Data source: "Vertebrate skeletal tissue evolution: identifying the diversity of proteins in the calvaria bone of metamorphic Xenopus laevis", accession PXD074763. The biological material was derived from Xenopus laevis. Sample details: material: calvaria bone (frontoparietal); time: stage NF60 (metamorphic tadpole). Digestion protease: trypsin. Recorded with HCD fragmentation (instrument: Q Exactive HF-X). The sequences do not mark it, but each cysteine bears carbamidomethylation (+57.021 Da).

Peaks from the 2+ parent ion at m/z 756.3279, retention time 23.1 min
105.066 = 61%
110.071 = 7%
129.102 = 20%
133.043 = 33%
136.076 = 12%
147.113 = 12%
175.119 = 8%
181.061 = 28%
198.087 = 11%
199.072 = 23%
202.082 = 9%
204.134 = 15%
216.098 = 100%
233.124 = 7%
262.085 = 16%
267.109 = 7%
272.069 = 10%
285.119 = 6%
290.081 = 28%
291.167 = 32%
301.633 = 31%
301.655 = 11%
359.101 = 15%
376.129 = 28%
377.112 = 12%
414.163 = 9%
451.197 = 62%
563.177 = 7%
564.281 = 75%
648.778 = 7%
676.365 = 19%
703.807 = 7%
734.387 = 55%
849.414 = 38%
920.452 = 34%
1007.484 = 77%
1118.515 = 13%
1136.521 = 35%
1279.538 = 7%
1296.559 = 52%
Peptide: SQCESADGILCSGK
Confidence: 0.99
Other candidates: none found
Modified residues: only the fixed ones | Chemical formula: C58H98N18O25S2 | Calculated monoisotopic mass: 1510.6392 Da | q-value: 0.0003 | From protein: Integrin beta-like protein 1 (XELAEV_18015636mg, A0A974HWL7) | Position in protein: 407-420 | Organism: Xenopus laevis | Residues the ladder does not order: S1-Q2, G8-I9
Peak assignments: y1 147.113, y2 204.134, y3 291.167, y4 451.197, y5 564.281, y7 734.387, y8 849.414, y9 920.452, y10 1007.484, y11 1136.521, y12 1296.559, y12++ 648.778, b2 216.098, b3 376.129, y1-H2O 129.102, y11-H2O 1118.515, y12-NH3 1279.538, y13-H2O++ 703.807, b2-H2O 198.087, b2-NH3 199.072, b3-NH3 359.101, internal CE-CO 262.085, internal CE-H2O 272.069, internal CE 290.081, internal CES 377.112, immonium C(cam) 133.043